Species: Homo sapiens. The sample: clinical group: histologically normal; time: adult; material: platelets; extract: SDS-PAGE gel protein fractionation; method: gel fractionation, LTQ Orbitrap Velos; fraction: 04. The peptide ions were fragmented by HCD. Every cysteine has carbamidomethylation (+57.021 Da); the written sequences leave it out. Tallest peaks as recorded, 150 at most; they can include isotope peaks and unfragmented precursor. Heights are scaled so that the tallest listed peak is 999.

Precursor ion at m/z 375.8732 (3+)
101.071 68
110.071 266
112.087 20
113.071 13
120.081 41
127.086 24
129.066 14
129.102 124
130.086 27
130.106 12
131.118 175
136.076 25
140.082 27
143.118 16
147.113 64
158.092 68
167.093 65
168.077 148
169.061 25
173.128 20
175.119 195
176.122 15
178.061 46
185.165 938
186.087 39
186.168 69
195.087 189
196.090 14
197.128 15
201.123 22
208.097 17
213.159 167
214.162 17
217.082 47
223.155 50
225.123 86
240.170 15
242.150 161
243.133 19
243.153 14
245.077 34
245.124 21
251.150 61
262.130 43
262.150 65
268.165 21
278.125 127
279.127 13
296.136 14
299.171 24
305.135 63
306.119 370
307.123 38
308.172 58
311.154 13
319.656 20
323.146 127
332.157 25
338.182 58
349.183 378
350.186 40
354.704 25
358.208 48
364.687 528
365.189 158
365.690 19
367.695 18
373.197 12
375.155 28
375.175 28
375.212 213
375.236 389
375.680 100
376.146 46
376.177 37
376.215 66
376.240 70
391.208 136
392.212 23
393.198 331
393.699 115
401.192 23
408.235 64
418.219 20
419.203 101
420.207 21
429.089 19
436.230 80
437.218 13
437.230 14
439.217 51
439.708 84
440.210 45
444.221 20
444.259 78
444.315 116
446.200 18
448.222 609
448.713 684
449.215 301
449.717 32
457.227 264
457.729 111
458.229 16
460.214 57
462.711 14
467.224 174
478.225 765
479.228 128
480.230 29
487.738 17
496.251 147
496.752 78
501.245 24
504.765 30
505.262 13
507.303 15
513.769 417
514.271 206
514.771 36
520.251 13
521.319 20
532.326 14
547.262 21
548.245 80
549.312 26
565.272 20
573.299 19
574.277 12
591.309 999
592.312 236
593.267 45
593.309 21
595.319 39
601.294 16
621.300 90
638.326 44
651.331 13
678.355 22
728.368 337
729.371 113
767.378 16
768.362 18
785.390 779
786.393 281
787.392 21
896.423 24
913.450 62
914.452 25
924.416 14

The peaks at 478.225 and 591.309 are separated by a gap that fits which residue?
Delta = 113.084; match: leucine or isoleucine (L/I) (residue mass 113.084).

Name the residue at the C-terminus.
The residue is arginine (R).

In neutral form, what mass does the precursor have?
A neutral mass of 1124.598 Da follows from (m/z − 1.00728) × 3.

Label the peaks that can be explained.
101.071 Q immonium
110.071 H immonium
112.087 R-NH3 immonium
158.092 y1-NH3+
167.093 int. GH-CO
175.119 y1+
176.122 y1+ isotope
185.165 a2+
186.087 int. QG
186.168 a2+ isotope
195.087 int. GH
196.090 int. GH isotope
213.159 b2+
214.162 b2+ isotope
217.082 int. ES
223.155 int. HL-CO
225.123 int. LE-H2O
242.150 int. LQ
243.133 int. LE
243.153 int. LQ isotope
245.124 y2-NH3+
251.150 int. HL
262.150 y2+
299.171 int. LQG
308.172 int. GHL
323.146 int. QGH
332.157 y3-NH3+
349.183 y3+
350.186 y3+ isotope
364.687 y6++
365.189 y6++ isotope
365.690 y6++ 2nd isotope
393.198 y7++
393.699 y7++ isotope
436.230 int. LQGH
437.230 int. LQGH isotope
448.222 y8-H2O++
448.713 y8-NH3++
449.215 y8-NH3++ isotope
449.717 y8-NH3++ 2nd isotope
457.227 y8++
457.729 y8++ isotope
458.229 y8++ 2nd isotope
460.214 y4-H2O+
467.224 int. HLES
478.225 y4+
479.228 y4+ isotope
480.230 y4+ 2nd isotope
504.765 y9-H2O++
505.262 y9-H2O++ isotope
513.769 y9++
514.271 y9++ isotope
514.771 y9++ 2nd isotope
573.299 y5-H2O+
574.277 y5-NH3+
591.309 y5+
592.312 y5+ isotope
728.368 y6+
729.371 y6+ isotope
767.378 y7-H2O+
768.362 y7-NH3+
785.390 y7+
786.393 y7+ isotope
787.392 y7+ 2nd isotope
896.423 y8-NH3+
913.450 y8+
914.452 y8+ isotope

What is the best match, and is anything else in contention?
VLQGHLESSR
Match confidence: confident, 99%
Alternatives: none

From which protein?
Platelet glycoprotein Ib alpha chain (GP1BA, P07359), residues 507 to 516.

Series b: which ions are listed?
b2.